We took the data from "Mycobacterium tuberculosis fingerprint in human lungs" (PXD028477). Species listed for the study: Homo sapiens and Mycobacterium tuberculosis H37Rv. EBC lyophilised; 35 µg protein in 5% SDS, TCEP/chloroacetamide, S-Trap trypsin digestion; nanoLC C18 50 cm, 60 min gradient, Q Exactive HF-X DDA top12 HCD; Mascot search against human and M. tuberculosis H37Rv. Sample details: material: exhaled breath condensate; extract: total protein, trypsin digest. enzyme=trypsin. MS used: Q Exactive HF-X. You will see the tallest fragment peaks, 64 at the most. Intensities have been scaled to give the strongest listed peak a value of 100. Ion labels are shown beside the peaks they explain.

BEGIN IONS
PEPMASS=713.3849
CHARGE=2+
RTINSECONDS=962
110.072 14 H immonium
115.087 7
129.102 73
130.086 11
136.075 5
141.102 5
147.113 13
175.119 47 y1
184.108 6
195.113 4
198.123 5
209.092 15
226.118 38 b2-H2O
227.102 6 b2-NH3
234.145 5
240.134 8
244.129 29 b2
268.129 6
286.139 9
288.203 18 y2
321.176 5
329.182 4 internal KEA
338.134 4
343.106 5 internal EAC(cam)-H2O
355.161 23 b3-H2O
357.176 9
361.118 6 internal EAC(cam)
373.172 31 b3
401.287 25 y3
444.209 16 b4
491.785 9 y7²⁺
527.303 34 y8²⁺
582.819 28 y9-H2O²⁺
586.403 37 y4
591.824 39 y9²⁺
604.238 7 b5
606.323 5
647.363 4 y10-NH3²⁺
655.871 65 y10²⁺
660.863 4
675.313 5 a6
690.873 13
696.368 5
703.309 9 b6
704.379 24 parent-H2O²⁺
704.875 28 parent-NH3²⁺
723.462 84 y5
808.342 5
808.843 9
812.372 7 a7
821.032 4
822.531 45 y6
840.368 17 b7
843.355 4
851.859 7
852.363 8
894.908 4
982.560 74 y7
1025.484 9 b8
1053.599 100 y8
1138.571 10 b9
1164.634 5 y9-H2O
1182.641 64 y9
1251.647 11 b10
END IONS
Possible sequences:
1) DKEAC(cam)VHK(cam)ILR (90%)
Mods: carbamidomethylation on C5 and carbamidomethylation on K8
Calculated mass: 1424.7558 Da
Backbone bonds with an ion: 10 of 10
Source protein: Serotransferrin (TF, P02787)
Location: 611-621
Taxon: Homo sapiens
Order not shown by the fragments: none